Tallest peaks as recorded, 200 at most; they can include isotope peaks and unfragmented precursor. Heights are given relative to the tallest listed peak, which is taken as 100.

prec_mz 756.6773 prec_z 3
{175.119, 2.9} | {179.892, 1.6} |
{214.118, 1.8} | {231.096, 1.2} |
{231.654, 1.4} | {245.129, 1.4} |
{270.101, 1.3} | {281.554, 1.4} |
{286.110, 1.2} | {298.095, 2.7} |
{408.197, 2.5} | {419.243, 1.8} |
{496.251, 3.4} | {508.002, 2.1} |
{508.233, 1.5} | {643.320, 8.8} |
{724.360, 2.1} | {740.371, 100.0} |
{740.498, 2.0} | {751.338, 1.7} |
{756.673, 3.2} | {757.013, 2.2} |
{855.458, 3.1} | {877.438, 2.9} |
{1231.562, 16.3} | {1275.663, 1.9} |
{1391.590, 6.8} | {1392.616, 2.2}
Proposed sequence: EEVRVEIC[Carbamidomethyl]SEC[Carbamidomethyl]HPFYTGR
Confidence: 0.90
Modifications: carbamidomethylation on C8 and carbamidomethylation on C11; Molecular formula: C96H146N28O32S2; Mass error: +0.1 ppm; Cleavages seen: 7 of 17; Neutral mass: 2267.010 Da; Order not shown by the fragments: E1-I7, C8-E10, Y15-G17
Peaks accounted for:
- y1, 175.119
- a2, 231.096
- int. PF, 245.129
- int. C[Carbamidomethyl]H-28, 270.101
- int. C[Carbamidomethyl]H, 298.095
- y4, 496.251
- y5, 643.320
- b6-18, 724.360
- y6, 740.371
- prec^3, 756.673
- prec^3 M+1, 757.013
- b7, 855.458
- y7, 877.438
- b10, 1231.562
- b11, 1391.590

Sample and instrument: The protease used was trypsin.